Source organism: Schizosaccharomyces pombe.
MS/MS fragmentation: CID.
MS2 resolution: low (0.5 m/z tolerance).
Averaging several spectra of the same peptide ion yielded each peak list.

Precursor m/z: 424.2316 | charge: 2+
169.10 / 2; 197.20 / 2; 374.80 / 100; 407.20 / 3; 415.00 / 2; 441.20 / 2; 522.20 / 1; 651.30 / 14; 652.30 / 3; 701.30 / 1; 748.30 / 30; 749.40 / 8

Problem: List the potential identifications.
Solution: VPEDIFK - 99%

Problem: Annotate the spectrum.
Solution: a2 (169.10); b2 (197.20); y6²⁺ (374.80); y3 (407.20); b4 (441.20); y4 (522.20); y5 (651.30); y5+i (652.30); b6 (701.30); y6 (748.30); y6+i (749.40)